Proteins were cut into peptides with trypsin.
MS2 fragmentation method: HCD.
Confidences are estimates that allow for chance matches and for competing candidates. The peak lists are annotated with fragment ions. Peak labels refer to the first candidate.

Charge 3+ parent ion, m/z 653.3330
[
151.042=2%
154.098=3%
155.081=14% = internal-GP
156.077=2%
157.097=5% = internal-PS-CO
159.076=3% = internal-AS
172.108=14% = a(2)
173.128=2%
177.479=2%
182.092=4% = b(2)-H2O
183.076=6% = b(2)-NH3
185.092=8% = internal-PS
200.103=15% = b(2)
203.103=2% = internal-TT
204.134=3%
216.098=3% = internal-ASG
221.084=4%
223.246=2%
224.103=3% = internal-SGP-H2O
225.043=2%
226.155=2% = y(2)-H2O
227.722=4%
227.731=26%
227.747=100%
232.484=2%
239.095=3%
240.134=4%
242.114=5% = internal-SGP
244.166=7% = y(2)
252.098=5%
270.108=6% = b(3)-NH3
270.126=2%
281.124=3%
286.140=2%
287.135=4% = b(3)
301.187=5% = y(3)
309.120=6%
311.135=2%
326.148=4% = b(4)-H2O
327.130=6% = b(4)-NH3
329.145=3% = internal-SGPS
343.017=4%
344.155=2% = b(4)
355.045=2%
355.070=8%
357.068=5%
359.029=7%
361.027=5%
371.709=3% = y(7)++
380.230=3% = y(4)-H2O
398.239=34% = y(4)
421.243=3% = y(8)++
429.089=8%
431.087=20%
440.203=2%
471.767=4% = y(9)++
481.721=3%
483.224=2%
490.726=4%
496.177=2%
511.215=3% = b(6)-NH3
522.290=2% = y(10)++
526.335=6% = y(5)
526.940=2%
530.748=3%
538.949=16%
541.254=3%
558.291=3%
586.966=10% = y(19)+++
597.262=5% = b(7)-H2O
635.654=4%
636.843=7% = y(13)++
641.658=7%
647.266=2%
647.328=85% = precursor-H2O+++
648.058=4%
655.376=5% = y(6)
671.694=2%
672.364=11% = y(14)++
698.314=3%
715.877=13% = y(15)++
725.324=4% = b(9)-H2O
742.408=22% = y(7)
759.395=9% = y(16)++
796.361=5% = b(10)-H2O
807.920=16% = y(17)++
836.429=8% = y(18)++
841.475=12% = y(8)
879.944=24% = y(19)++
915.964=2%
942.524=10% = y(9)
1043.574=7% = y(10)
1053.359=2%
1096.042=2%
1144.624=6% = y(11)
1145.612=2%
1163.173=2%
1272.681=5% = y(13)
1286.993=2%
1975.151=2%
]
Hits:
* QASGPSSAGATTTVSEKPGPK	high, 99%
Modifications: none; Formula: C81H136N24O32; Calculated mass: 1956.9752 Da; Share of listed intensity explained: 59%; Backbone bonds with an ion: 17 of 20; Precursor neutral mass: 1956.977 Da